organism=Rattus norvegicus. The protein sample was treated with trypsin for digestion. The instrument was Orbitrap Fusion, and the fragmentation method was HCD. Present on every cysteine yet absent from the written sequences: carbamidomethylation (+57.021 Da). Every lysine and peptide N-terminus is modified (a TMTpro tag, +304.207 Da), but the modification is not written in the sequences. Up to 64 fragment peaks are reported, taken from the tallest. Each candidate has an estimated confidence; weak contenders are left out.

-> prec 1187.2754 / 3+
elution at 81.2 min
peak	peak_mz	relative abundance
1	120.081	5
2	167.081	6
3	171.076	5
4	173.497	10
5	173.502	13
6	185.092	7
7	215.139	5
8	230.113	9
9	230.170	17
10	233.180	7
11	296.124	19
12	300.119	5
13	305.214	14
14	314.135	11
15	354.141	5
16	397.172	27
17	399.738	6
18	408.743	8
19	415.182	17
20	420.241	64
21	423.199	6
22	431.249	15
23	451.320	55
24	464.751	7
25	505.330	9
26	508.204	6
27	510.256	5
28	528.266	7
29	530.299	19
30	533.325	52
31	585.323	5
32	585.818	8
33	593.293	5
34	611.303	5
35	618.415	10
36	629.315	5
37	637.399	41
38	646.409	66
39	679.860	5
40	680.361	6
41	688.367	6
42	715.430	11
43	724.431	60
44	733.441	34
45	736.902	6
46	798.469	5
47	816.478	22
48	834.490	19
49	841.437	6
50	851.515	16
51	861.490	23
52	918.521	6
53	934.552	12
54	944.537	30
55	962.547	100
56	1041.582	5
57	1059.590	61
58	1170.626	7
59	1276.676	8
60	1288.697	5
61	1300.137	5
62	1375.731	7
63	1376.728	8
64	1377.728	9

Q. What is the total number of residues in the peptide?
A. Its length is 27 residues.

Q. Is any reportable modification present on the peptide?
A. No reportable modification.

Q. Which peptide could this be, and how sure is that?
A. DLLSTQPSETLTSSDSFASTQPTHSWK
Certainty: 0.99
Next best: n/a

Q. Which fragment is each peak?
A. y1+ 451.320, y2+ 637.399, y3+ 724.431, y4+ 861.490, y4++ 431.249, y6++ 530.299, y8+ 1288.697, y9+ 1375.731, y9++ 688.367, b1+ 420.241, b2+ 533.325, b3+ 646.409, b4+ 733.441, b5+ 834.490, b6+ 962.547, b10+ 1376.728, y7-NH3+ 1170.626, y7-H2O++ 585.323, y7-NH3++ 585.818, y9-NH3++ 679.860, b4-H2O+ 715.430, b5-H2O+ 816.478, b6-H2O+ 944.537, b7-H2O+ 1041.582, a2+ 505.330, a3+ 618.415, a6+ 934.552, PS-H2O internal 167.081, PS internal 185.092, TL internal 215.139, TQ internal 230.113, PSE-H2O internal 296.124, PSE internal 314.135, PSET internal 415.182, PTHS internal 423.199, PSETL internal 528.266, PSETLT internal 629.315, imm. F 120.081, cleaved tag 305.214, y9-NH3++ isotope 680.361, b10+ isotope 1377.728